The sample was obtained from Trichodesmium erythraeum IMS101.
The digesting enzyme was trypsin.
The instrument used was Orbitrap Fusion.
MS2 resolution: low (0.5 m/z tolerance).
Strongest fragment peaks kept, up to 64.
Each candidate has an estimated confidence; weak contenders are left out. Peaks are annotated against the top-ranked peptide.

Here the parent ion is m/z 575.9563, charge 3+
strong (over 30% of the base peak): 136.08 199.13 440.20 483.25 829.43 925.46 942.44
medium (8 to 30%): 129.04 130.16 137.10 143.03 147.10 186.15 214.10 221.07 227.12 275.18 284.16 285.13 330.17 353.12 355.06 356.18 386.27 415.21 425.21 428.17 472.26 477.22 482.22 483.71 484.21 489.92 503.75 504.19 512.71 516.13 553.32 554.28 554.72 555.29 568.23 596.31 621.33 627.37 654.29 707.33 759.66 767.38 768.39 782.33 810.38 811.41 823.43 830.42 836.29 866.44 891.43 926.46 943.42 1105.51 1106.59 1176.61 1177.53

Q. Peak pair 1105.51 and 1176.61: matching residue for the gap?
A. Taking the difference yields 71.10, in agreement with alanine (A), residue mass 71.04.

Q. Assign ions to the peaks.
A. y1-H2O at 129.04 | immonium Y at 136.08 | y1 at 147.10 | y2-H2O at 186.15 | b2 at 221.07 | y3 at 275.18 | y8++ at 415.21 | b9-H2O++ at 440.20 | y9++ at 472.26 | b10-H2O++ at 483.71 | y10++ at 553.32 | b7 at 621.33 | y6 at 627.37 | y8 at 829.43 | y8 isotope at 830.42 | y9 at 942.44 | y9 isotope at 943.42 | y10 at 1105.51 | y11 at 1176.61 | y11 isotope at 1177.53

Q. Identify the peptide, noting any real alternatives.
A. YGSGANAYLSDRPVAGK - 99%

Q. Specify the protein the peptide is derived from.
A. Penicillin-binding protein, 1A family (Tery_0878, Q117P4), residues 501 to 517.

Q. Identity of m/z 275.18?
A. The identity of the m/z 275.18 peak is y3: the last 3 residues (AGK), charge 1+.

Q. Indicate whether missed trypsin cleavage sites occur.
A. Count: 0.